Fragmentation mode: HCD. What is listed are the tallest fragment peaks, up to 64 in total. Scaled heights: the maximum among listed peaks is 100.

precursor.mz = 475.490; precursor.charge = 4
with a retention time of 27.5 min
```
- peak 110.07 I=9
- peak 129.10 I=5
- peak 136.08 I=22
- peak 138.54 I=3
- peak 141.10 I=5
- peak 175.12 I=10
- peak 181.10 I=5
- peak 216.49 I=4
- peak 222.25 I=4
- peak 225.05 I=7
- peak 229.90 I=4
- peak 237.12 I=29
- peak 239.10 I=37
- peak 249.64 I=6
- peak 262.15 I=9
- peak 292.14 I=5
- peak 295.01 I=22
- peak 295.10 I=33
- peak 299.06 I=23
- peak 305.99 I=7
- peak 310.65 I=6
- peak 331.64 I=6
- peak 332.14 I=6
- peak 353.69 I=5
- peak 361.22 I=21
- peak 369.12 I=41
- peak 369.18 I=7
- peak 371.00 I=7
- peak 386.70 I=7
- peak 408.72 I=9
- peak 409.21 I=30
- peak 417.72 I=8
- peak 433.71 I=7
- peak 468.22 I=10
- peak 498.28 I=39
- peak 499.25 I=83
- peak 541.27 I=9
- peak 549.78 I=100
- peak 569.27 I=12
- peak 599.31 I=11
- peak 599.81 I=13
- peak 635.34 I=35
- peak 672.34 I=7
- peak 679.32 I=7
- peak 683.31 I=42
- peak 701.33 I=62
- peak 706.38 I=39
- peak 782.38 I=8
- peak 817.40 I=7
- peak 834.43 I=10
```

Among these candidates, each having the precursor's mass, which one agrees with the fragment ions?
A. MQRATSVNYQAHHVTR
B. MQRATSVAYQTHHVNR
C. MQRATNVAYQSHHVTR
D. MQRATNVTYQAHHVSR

Answer: D
The matched b and y ions number 1 for A, 1 for B, 3 for C and 13 for D.

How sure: 0.90
Fragment assignments:
y1: 175.12
y2: 262.15
y3: 361.22
y4: 498.28
y4(2+): 249.64
y5: 635.34
y6: 706.38
y6(2+): 353.69
y7: 834.43
y7(2+): 417.72
y8(2+): 499.25
y9(2+): 549.78
y10(2+): 599.31
y7-H2O(2+): 408.72
y7-NH3(2+): 409.21
y9-NH3(2+): 541.27
immonium H: 110.07
immonium Y: 136.08
y10(2+) 13C: 599.81